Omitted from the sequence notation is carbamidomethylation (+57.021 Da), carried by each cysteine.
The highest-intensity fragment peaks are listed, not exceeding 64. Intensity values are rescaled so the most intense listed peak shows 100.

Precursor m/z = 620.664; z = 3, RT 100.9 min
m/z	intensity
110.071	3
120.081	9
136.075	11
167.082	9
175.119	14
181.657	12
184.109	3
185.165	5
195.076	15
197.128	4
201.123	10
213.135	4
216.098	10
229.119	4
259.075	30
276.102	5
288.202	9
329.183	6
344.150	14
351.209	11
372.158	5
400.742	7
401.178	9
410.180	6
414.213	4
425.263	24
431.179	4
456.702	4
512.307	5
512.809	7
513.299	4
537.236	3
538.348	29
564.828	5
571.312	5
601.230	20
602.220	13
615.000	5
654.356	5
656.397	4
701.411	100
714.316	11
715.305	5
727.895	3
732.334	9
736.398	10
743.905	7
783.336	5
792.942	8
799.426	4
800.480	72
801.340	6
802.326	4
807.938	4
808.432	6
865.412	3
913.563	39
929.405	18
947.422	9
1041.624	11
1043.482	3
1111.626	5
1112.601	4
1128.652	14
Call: QM(+15.99)IDDISQLVYLHLR (confident, 99%)
Modified residues: oxidation on M2
Formula: C82H134N22O25S
Monoisotopic mass: 1858.9611 Da
Bond coverage: 11 of 14
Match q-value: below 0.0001
From protein: Probable poly(A) polymerase PcnA (Polynucleotide adenylyltransferase) (NTP polymerase) (RNA adenylating enzyme) (Poly(A) polymerase) (pcnA, L7N672)
Position in protein: 339-353
Stretches of unproven order: Q1-M2, D4-I6
Identified fragments:
mz,ion
110.071,imm. H
136.075,imm. Y
175.119,y1
201.123,IS internal
213.135,y3^2+
216.098,SQ internal
229.119,ID internal
259.075,b2-NH3
276.102,b2
288.202,y2
329.183,ISQ internal
351.209,y5^2+
372.158,b3-NH3
400.742,y6^2+
414.213,YLH internal
425.263,y3
431.179,DDIS internal
538.348,y4
564.828,y9^2+
601.230,b5-H2O
602.220,b5-NH3
701.411,y5
714.316,b6-H2O
715.305,b6-NH3
727.895,y12-NH3^2+
736.398,y12^2+
792.942,y13^2+
800.480,y6
801.340,b7-H2O
802.326,b7-NH3
913.563,y7
929.405,b8-H2O
947.422,b8
1041.624,y8
1043.482,b9-NH3
1111.626,y9-NH3
1128.652,y9

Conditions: This sample is of Mycobacterium tuberculosis H37Rv origin. Cleavage enzyme: trypsin. Tandem mass spectra were obtained on Orbitrap Eclipse.